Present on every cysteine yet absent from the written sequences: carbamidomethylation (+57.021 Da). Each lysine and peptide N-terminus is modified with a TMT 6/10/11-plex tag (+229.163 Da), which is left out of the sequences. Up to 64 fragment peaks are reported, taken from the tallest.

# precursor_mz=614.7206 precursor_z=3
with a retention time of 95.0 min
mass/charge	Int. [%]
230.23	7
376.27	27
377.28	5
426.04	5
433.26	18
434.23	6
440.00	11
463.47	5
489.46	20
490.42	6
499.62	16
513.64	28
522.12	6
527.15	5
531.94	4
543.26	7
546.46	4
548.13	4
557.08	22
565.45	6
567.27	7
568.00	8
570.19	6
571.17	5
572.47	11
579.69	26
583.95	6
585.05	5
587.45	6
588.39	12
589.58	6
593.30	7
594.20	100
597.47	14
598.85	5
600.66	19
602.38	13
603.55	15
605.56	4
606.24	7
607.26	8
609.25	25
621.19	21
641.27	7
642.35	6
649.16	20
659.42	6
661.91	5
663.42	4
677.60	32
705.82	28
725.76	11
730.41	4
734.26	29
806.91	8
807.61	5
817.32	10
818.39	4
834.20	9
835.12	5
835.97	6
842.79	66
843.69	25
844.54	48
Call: YKQFSQILK, probability 0.99
Molecular formula: C79[13C]12H147N16[15N]3O20
Calculated monoisotopic mass: 1841.1383 Da
Precursor mass error: +0.9 ppm
Explained intensity: 26%
Source protein: 1,4-alpha-glucan-branching enzyme (GBE1, Q04446)
Organism: Homo sapiens
Assignments:
677.60  b7++
734.26  b8++
513.64  b4++
376.27  y1+
557.08  b5++
621.19  b6++
489.46  y2+
602.38  y3+
440.00  b3++
725.76  y8++
490.42  y2+ 13C
377.28  y1+ 13C
730.41  y4+

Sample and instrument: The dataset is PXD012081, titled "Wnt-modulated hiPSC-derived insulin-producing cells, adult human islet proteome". The biological source of the sample is Homo sapiens. Experimental condition: run type: fraction series; material: hiPSC-derived pancreatic endocrine cells and adult pancreatic islets (mixed in TMT pool); extract: basic pH reversed-phase peptide fraction. Enzymatic digestion was performed using trypsin. Mass spectrometer Orbitrap Fusion, fragmentation CID. Low-resolution MS/MS; allow 0.5 m/z on fragment masses.